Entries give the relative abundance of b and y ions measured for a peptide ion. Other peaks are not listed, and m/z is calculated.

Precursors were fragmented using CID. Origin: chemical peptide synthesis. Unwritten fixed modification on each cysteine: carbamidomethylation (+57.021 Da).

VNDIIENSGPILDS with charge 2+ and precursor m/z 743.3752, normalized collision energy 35
221.077 3 y(2)
329.146 13 b(3)
334.161 11 y(3)
442.230 30 b(4)
544.298 14 y(5)
555.314 63 b(5)
601.319 23 y(6)
684.356 58 b(6)
688.351 29 y(7)
798.399 22 b(7)
802.394 66 y(8)
885.431 13 b(8)
931.437 100 y(9)
942.453 11 b(9)
1044.521 41 y(10)
1152.589 38 b(11)
1157.605 1 y(11)
1265.674 21 b(12)

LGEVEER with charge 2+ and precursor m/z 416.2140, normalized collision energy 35
171.113 47 b(2)
175.119 28 y(1)
300.155 48 b(3)
304.162 29 y(2)
331.161 12 y(5)^2
359.672 6 y(6)^2
399.224 51 b(4)
433.204 93 y(3)
528.266 12 b(5)
532.273 100 y(4)
657.309 9 b(6)
661.315 73 y(5)
718.337 68 y(6)

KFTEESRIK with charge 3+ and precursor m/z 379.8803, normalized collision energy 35
130.602 2 y(2)^2
147.113 2 y(1)
252.169 37 y(4)^2
316.690 13 y(5)^2
431.735 21 y(7)^2
439.722 1 b(7)^2
496.264 12 b(8)^2
503.330 5 y(4)
505.269 100 y(8)^2
632.373 2 y(5)
635.304 4 b(5)
761.415 2 y(6)

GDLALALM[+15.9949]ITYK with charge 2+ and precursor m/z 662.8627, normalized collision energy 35
286.140 11 b(3)
310.176 54 y(2)
357.177 22 b(4)
411.224 37 y(3)
428.236 3 y(7)^2
470.261 35 b(5)
484.778 2 y(8)^2
520.296 3 y(9)^2
524.308 26 y(4)
541.298 51 b(6)
576.839 7 y(10)^2
634.352 1 y(11)^2
654.382 36 b(7)
671.343 34 y(5)
784.427 80 y(6)
801.417 23 b(8)
855.464 100 y(7)
914.502 40 b(9)
968.549 57 y(8)
1015.549 84 b(10)
1039.586 12 y(9)
1178.613 11 b(11)

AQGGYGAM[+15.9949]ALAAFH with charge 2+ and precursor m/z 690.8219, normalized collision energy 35
257.124 29 b(3)
303.145 15 y(2)
314.146 3 b(4)
374.182 19 y(3)
388.692 27 y(7)^2
445.219 51 y(4)
477.209 10 b(5)
534.231 8 b(6)
558.303 28 y(5)
562.763 9 y(11)^2
591.274 29 y(12)^2
605.268 12 b(7)
629.341 50 y(6)
655.303 13 y(13)^2
752.303 3 b(8)
776.376 20 y(7)
823.340 10 b(9)
847.413 27 y(8)
904.435 81 y(9)
936.424 22 b(10)
1007.461 32 b(11)
1067.498 31 y(10)
1078.499 23 b(12)
1124.519 23 y(11)
1181.541 100 y(12)
1225.567 26 b(13)

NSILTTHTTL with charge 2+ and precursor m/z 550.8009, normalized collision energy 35
202.082 10 b(2)
233.150 5 y(2)
315.166 58 b(3)
334.197 4 y(3)
384.206 2 b(7)^2
393.721 2 y(7)^2
428.250 20 b(4)
434.730 3 b(8)^2
450.263 10 y(8)^2
471.256 21 y(4)
485.254 51 b(9)^2
493.779 10 y(9)^2
529.298 16 b(5)
572.304 16 y(5)
630.346 3 b(6)
673.352 53 y(6)
767.405 9 b(7)
786.436 100 y(7)
868.452 14 b(8)
899.520 30 y(8)
969.500 26 b(9)
986.552 2 y(9)

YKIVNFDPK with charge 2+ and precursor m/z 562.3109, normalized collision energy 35
244.166 52 y(2)
292.166 8 b(2)
310.656 3 y(5)^2
405.250 4 b(3)
480.779 2 y(8)^2
489.258 2 b(8)^2
504.318 3 b(4)
506.261 2 y(4)
620.304 3 y(5)
719.372 8 y(6)
765.429 1 b(6)
832.456 19 y(7)
880.456 100 b(7)

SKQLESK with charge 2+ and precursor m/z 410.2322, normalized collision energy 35
147.113 7 y(1)
216.134 46 b(2)
234.145 64 y(2)
293.663 2 b(5)^2
302.669 1 y(5)^2
337.179 1 b(6)^2
344.193 14 b(3)
363.187 10 y(3)
366.716 18 y(6)^2
457.277 8 b(4)
476.271 34 y(4)
586.320 72 b(5)
604.330 100 y(5)
673.352 10 b(6)

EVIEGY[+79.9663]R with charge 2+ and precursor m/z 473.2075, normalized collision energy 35
175.119 9 y(1)
229.118 18 b(2)
302.610 1 y(4)^2
342.202 9 b(3)
359.152 100 y(5)^2
408.686 3 y(6)^2
418.149 7 y(2)
604.213 85 y(4)
717.297 40 y(5)
771.296 1 b(6)
816.365 5 y(6)

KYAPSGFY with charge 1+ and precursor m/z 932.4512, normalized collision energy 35
292.166 2 b(2)
329.150 2 y(2)
363.203 3 b(3)
386.171 2 y(3)
460.255 9 b(4)
473.203 1 y(4)
547.287 3 b(5)
570.256 100 y(5)
604.309 6 b(6)
641.293 43 y(6)
751.377 45 b(7)
804.356 7 y(7)

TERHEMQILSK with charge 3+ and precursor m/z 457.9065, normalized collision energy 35
147.113 15 y(1)
230.660 2 y(4)^2
231.098 8 b(2)
234.145 36 y(2)
262.632 27 b(4)^2
294.689 5 y(5)^2
327.154 89 b(5)^2
347.229 40 y(3)
360.210 9 y(6)^2
387.199 12 b(3)
392.674 80 b(6)^2
424.731 14 y(7)^2
460.313 3 y(4)
493.260 8 y(8)^2
513.245 98 b(8)^2
524.258 60 b(4)
569.787 41 b(9)^2
571.311 100 y(9)^2
588.372 46 y(5)
613.303 34 b(10)^2
635.832 17 y(10)^2
653.300 25 b(5)
719.412 33 y(6)
784.341 17 b(6)
848.455 11 y(7)
912.399 8 b(7)
1025.483 5 b(8)

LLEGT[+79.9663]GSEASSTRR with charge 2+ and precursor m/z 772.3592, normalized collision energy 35
227.175 2 b(2)
331.220 2 y(2)
356.218 3 b(3)
403.709 1 y(7)^2
413.239 1 b(4)
432.268 3 y(3)
475.736 100 y(9)^2
519.300 6 y(4)
566.243 3 y(10)^2
594.253 3 b(5)
594.754 21 y(11)^2
606.332 10 y(5)
651.275 2 b(6)
659.275 14 y(12)^2
677.369 30 y(6)
685.303 3 b(13)^2
715.817 11 y(13)^2
738.307 4 b(7)
806.411 6 y(7)
867.350 2 b(8)
893.444 6 y(8)
938.387 1 b(9)
950.465 64 y(9)
1112.451 2 b(11)
1131.479 2 y(10)
1317.543 2 y(12)
1369.599 5 b(13)